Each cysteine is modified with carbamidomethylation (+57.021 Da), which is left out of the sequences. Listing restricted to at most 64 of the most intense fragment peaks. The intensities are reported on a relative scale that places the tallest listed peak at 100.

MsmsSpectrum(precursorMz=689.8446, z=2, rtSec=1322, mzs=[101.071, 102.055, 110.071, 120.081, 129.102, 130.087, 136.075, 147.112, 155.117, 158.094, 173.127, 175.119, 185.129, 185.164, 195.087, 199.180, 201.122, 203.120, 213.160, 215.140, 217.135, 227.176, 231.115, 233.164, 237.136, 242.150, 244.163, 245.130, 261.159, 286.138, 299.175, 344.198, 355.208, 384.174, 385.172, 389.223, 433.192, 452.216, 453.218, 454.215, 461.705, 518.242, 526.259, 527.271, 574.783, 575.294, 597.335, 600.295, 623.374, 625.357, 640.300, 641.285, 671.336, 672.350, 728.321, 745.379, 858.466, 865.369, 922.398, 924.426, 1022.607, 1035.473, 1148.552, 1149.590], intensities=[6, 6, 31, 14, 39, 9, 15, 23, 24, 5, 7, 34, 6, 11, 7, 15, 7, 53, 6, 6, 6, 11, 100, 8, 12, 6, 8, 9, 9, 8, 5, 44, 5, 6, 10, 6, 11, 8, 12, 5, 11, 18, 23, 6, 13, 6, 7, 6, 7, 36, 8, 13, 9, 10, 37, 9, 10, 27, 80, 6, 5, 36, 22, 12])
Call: VMLLGHSDTYSR
Confidence: 70%
Alternative assignments: VMLLGHSDSYTR (confidence 30%)
The evidence is split between these peptides.
Neutral mass: 1377.675 Da
Marked peaks under the best match: 175.12 y1 | 526.26 y4 | 641.29 y5 | 728.32 y6 | 865.37 y7 | 433.19 y7++ | 922.40 y8 | 461.71 y8++ | 1035.47 y9 | 518.24 y9++ | 1148.55 y10 | 574.78 y10++ | 640.30 y11++ | 231.12 b2 | 344.20 b3 | 158.09 y1-NH3 | 203.12 a2 | 195.09 int(GH) | 217.14 int(ML-CO) | 245.13 int(ML) | 110.07 immonium H | 136.08 immonium Y

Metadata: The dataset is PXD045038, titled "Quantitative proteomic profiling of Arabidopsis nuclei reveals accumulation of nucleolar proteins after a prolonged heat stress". Taxon: Arabidopsis thaliana. Experimental condition: strain: Col-0; material: seedling nuclei; time: 15-day-old seedlings; medium: MS medium with 1% sucrose; extract: nuclear protein extract. enzyme=trypsin. MS used: Q Exactive Plus.